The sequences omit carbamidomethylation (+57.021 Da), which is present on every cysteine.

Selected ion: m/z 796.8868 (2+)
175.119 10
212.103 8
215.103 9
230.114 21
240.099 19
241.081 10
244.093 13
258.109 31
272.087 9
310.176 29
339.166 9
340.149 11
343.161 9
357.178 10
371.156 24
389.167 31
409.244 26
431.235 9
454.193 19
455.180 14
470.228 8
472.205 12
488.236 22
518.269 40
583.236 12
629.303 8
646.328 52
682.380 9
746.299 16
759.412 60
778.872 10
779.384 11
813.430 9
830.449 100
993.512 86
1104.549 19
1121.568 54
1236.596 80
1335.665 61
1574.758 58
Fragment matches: y1 175.119 | int. VD 215.103 | a2 230.114 | b2-H2O 240.099 | b2-NH3 241.081 | int. DQ 244.093 | b2 258.109 | b3-H2O 339.166 | b3-NH3 340.149 | int. VDQ 343.161 | b3 357.178 | y3 431.235 | b4-H2O 454.193 | b4-NH3 455.180 | b4 472.205 | y4 518.269 | b5-NH3 583.236 | y5-NH3 629.303 | y5 646.328 | b6-NH3 746.299 | y6 759.412 | y7-NH3 813.430 | y7 830.449 | y8 993.512 | y9-NH3 1104.549 | y9 1121.568 | y10 1236.596 | y11 1335.665
Possible identities:
1) QEVDQYALQSQQR	99%
Modifications: none
Monoisotopic mass: 1591.7590 Da
Precursor mass error: -0.0 ppm
Bond coverage: 10 of 12
Protein: 3-ketoacyl-CoA thiolase, mitochondrial-like (LOC113502219, A0A7E5WH75)
Observed mass: 1591.759 Da
Order not shown by the fragments: Q1-E2

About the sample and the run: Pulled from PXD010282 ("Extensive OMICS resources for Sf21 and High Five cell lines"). The study covers Spodoptera frugiperda and Trichoplusia ni. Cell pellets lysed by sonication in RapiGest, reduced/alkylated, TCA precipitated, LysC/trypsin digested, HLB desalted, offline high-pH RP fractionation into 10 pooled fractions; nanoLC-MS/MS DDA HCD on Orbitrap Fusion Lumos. Sample details: strain: High Five; material: cells; extract: tryptic peptides, high pH reversed-phase prefractionated; method: MaxQuant Andromeda peak list, HCD FTMS. The protease here was trypsin. These are deconvoluted peaks, so an ion of higher charge, the precursor included, can appear at its 1+ m/z.